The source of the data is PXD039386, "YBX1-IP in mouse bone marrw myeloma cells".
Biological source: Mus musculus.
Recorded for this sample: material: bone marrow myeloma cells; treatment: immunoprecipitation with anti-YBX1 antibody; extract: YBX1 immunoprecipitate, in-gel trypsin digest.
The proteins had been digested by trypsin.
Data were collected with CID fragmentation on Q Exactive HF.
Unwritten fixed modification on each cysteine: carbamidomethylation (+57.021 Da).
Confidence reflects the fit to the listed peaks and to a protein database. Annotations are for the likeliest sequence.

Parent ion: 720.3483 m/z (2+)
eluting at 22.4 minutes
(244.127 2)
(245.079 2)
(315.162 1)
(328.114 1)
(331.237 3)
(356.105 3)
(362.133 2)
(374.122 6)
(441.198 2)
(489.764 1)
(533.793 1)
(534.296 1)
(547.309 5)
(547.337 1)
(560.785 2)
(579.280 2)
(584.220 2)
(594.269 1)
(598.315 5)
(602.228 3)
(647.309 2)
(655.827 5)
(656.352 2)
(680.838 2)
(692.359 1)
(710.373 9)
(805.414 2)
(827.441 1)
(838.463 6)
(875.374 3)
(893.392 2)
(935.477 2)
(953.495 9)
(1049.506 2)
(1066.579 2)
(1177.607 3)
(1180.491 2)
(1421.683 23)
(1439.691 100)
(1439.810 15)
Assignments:
331.237  y3+
547.309  y5+
710.373  y6+
838.463  y7+
953.495  y8+
1066.579  y9+
533.793  y9++
598.315  y10++
655.827  y11++
245.079  b2+
374.122  b3+
602.228  b5+
893.392  b7+
1180.491  b10+
692.359  y6-H2O+
935.477  y8-H2O+
1177.607  y10-H2O+
647.309  y11-NH3++
356.105  b3-H2O+
584.220  b5-H2O+
875.374  b7-H2O+
1439.691  prec+
534.296  y9++ M+1
Putative IDs:
1) EDELDKYSEALK [almost certain]
Chemical formula: C62H98N14O25; Share of listed intensity explained: 74%; Peptide ends: one end was not made by the enzyme